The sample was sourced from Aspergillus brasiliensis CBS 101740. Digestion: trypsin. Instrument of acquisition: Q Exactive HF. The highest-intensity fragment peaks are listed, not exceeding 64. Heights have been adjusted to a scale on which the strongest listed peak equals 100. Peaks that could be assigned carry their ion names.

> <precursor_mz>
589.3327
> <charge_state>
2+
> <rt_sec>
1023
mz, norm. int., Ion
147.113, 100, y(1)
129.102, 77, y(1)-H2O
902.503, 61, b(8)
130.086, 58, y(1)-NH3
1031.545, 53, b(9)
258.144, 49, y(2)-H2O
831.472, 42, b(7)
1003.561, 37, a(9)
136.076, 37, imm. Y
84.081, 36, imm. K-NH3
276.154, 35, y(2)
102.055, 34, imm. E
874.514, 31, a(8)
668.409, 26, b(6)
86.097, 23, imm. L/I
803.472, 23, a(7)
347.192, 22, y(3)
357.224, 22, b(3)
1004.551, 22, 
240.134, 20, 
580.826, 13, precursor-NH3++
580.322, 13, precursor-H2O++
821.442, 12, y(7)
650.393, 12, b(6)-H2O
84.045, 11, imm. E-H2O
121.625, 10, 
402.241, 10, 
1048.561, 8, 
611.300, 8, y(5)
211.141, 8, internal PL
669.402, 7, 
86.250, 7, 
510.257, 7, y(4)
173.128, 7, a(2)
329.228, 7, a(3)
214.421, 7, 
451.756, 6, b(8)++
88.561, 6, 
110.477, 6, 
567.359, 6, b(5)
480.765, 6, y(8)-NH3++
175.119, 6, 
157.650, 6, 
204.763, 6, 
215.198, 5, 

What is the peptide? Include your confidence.
LSRPLTYAEK
Reliability: high

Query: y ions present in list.
y1, y2, y3, y4, y5 and y7.

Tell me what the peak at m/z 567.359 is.
Peak m/z 567.359 -> b(5): the first 5 residues (LSRPL), charge 1+.